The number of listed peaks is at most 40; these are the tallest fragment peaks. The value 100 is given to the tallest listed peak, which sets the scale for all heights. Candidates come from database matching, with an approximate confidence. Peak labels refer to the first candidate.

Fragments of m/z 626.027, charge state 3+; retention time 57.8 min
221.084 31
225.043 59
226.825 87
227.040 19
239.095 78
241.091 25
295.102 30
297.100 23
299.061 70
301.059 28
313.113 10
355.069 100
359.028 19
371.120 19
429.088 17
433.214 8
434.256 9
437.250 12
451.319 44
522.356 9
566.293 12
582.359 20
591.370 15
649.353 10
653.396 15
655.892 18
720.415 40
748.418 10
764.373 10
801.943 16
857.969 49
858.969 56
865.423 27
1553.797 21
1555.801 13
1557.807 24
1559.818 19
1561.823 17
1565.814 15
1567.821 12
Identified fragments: y3 +YVR = 437.250, y4 +E = 566.293, b1 +[+304.2071]-E = 434.256, b5++ = 591.370, b6++ +E = 655.892, b7++ +E = 720.415, b8++ +Y = 801.943
Best match: [+304.2071]-EK[+304.2071]TTLEEYVR
Estimated confidence: probable
Close rivals: none found
Theoretical neutral mass: 1875.0599 Da; Share of listed intensity explained: 11%; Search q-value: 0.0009; Organism: Bdellovibrio bacteriovorus; Precursor neutral mass: 1875.059 Da; Order not shown by the fragments: K2-L5, V9-R10

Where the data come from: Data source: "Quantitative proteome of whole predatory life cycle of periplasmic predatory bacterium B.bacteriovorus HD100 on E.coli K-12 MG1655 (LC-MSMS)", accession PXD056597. The origin of the sample is Bdellovibrio bacteriovorus HD100. Recorded for this sample: strain: HD100 and K-12 MG1655; material: cell pellet; genotype: wild type; medium: Ca/HEPES buffer. Proteolysis: trypsin. Instrument: Orbitrap Fusion Lumos.